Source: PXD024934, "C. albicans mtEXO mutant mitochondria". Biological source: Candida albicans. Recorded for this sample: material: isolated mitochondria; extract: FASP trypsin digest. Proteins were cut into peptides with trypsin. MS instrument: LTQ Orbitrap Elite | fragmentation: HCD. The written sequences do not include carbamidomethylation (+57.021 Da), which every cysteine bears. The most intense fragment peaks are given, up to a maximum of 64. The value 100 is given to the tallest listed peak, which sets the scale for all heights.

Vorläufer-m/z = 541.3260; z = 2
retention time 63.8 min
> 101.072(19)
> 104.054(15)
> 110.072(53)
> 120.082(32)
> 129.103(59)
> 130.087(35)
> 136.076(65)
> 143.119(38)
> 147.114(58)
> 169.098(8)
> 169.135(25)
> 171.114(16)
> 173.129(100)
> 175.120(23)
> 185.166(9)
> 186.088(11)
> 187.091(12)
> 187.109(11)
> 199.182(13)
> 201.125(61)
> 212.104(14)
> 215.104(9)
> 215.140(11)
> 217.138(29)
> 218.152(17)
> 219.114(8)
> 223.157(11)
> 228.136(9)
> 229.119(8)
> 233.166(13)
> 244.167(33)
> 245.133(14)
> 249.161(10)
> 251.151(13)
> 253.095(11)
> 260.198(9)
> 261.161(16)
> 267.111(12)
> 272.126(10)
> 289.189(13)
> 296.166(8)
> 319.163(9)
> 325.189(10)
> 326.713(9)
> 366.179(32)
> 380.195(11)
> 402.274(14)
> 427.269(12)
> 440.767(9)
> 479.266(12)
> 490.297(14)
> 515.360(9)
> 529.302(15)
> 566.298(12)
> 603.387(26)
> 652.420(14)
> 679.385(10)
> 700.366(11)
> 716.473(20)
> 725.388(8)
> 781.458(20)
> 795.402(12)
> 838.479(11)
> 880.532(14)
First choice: SLVEHIIAAK as its M+1 isotope
Certainty: strong, 90%
Formula: C49H85N13O14 | Intensity explained: 41% | Observed mass: 1080.637 Da (M+1 peak)
Ion assignments: 110.072: imm H | 129.103: y1-H2O | 130.087: y1-NH3 | 147.114: y1 | 173.129: a2 | 201.125: b2 | 218.152: y2 | 289.189: y3 | 326.713: y6++ | 380.195: internal-EHI | 402.274: y4 | 440.767: y8++ | 515.360: y5 | 566.298: b5 | 652.420: y6 | 679.385: b6 | 781.458: y7 | 880.532: y8
Probable co-eluting peptide: IDHLLTLTR/2 at m/z 541.32, with 175.120: y1 | 229.119: b2 | 366.179: b3 | 479.266: b4 | 603.387: y5 | 716.473: y6